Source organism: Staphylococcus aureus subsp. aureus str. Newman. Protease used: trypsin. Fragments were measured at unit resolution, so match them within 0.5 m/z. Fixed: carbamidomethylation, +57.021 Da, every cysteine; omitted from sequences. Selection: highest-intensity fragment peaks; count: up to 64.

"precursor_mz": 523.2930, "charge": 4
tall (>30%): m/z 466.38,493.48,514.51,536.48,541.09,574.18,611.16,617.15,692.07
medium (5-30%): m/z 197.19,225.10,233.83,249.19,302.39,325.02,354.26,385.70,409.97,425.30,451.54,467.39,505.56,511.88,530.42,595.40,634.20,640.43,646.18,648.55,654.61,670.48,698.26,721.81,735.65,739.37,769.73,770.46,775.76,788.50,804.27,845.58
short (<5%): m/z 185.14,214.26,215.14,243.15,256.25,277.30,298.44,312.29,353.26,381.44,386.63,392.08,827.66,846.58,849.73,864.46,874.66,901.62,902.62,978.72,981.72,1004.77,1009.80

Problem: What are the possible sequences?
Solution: QLELESYK[Label:13C(6)15N(2)]IEFVHPLTK[Label:13C(6)15N(2)] (confidence 99%)

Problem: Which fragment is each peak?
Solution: 185.14 y3++ | 214.26 a2 | 225.10 b2-NH3 | 256.25 y2 | 302.39 y5++ | 353.26 b3-H2O | 354.26 b3-NH3 | 409.97 y10+++ | 425.30 y7++ | 466.38 y4 | 467.39 y4 iso1 | 493.48 y12+++ | 536.48 y13+++ | 574.18 y14+++ | 595.40 b5-H2O | 617.15 y15+++ | 646.18 b16+++ | 735.65 b12-H2O++ | 739.37 y12++ | 804.27 y13++ or b13-H2O++ | 978.72 y8 | 981.72 y16++

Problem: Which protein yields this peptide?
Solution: RNA pseudouridylate synthase (NWMN_1742, A0A0H3K905), residues 248 to 264.

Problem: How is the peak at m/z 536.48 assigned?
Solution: What appears at m/z 536.48 is y13+++, namely the last 13 residues (ESYKIEFVHPLTK), charge 3+.

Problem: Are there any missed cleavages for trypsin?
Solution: It has none.